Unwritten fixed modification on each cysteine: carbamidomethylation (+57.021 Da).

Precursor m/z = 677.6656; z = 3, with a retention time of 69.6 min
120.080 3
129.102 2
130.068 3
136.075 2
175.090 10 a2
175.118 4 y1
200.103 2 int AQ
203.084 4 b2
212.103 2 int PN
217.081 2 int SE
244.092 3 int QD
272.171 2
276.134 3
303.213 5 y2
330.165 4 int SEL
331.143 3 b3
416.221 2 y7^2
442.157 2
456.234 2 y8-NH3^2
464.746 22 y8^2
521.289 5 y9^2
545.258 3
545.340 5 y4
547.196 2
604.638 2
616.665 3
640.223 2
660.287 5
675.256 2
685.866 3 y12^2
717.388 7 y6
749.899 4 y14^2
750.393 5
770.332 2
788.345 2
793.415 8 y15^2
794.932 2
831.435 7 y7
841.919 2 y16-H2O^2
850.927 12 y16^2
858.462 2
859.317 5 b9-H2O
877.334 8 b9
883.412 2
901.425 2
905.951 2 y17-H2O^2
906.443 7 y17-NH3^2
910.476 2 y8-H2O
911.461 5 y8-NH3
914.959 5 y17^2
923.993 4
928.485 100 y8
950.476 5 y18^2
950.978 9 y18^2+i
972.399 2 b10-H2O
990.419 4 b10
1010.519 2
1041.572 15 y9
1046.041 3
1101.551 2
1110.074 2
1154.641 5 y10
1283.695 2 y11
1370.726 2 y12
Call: MAQDSGASELLPNGDLEKR
Confidence in the match: 99%
Molecular formula: C83H139N25O32S; Theoretical neutral mass: 2029.9739 Da; Error: +0.5 ppm; Bond coverage: 15 of 18; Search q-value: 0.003; Species: Homo sapiens; Observed mass: 2029.975 Da; Termini: one end was not made by the enzyme; Residues whose order the peaks leave open: G6-A7, G14-D15, L16-E17

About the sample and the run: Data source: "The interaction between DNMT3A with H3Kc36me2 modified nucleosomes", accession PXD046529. The sample was taken from Homo sapiens. Conditions of this sample: material: recombinant DNMT3A1 (1-427) in complex with H3Kc36me2 nucleosomes; treatment: EDC/sulfo-NHS cross-linking; extract: gel bands above DNMT3A1 1-427, tryptic digest. Protease for the digest: trypsin. Instrument | Orbitrap Fusion Lumos.